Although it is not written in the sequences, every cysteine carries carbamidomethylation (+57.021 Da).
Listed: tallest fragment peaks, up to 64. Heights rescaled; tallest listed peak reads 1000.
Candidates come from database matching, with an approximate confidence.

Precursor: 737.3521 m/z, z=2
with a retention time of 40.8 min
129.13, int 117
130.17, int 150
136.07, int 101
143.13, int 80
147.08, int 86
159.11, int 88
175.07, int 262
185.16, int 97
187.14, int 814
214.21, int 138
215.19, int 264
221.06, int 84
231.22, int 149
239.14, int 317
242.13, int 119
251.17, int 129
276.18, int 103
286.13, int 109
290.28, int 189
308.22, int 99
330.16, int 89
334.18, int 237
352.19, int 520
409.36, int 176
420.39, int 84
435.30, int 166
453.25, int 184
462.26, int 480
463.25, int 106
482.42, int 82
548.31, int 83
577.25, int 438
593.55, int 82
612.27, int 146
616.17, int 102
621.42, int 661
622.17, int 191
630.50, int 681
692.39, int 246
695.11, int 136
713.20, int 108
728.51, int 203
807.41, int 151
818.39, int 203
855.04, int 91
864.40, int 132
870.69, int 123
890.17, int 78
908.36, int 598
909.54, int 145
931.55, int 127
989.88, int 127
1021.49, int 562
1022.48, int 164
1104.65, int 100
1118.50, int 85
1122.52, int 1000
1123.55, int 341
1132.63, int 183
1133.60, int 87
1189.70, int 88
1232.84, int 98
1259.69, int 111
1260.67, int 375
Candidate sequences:
1. TLHTITDDDWTR - 99%
Theoretical neutral mass: 1472.6896 Da
Mass error: +0.1 ppm
Share of listed intensity explained: 63%
Cleavages seen: 10 of 11
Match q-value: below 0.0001
Source protein: Enhanced intracellular survival protein (MSMEG_3513, A0QY29)
Taxon: Mycolicibacterium smegmatis
Neutral mass: 1472.690 Da
Residues whose order the peaks leave open: T1-L2
Marked peaks:
129.13, int 117 = ?
130.17, int 150 = ?
136.07, int 101 = ?
143.13, int 80 = ?
147.08, int 86 = ?
159.11, int 88 = immonium W
175.07, int 262 = y1
185.16, int 97 = ?
187.14, int 814 = a2
214.21, int 138 = ?
215.19, int 264 = b2
221.06, int 84 = ?
231.22, int 149 = ?
239.14, int 317 = ?
242.13, int 119 = ?
251.17, int 129 = ?
276.18, int 103 = y2
286.13, int 109 = ?
290.28, int 189 = ?
308.22, int 99 = ?
330.16, int 89 = ?
334.18, int 237 = b3-H2O
352.19, int 520 = b3
409.36, int 176 = ?
420.39, int 84 = ?
435.30, int 166 = b4-H2O
453.25, int 184 = b4
462.26, int 480 = y3
463.25, int 106 = y3 isotope
482.42, int 82 = ?
548.31, int 83 = b5-H2O
577.25, int 438 = y4
593.55, int 82 = ?
612.27, int 146 = ?
616.17, int 102 = ?
621.42, int 661 = y10-H2O²⁺
622.17, int 191 = ?
630.50, int 681 = y10²⁺
692.39, int 246 = y5
695.11, int 136 = ?
713.20, int 108 = ?
728.51, int 203 = precursor-H2O²⁺
807.41, int 151 = y6
818.39, int 203 = ?
855.04, int 91 = ?
864.40, int 132 = ?
870.69, int 123 = ?
890.17, int 78 = ?
908.36, int 598 = y7
909.54, int 145 = y7 isotope
931.55, int 127 = ?
989.88, int 127 = ?
1021.49, int 562 = y8
1022.48, int 164 = y8 isotope
1104.65, int 100 = ?
1118.50, int 85 = ?
1122.52, int 1000 = y9
1123.55, int 341 = y9 isotope
1132.63, int 183 = ?
1133.60, int 87 = ?
1189.70, int 88 = ?
1232.84, int 98 = ?
1259.69, int 111 = y10
1260.67, int 375 = ?

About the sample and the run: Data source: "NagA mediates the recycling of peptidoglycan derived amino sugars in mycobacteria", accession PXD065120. The sample originates from Mycolicibacterium smegmatis. The sample: material: whole cells; medium: Middlebrook 7H9; time: mid-exponential phase (OD600 0.8); genotype: wild type. Protein cleavage by trypsin. The peptides were measured on Orbitrap Fusion. Low-resolution MS/MS; allow 0.5 m/z on fragment masses.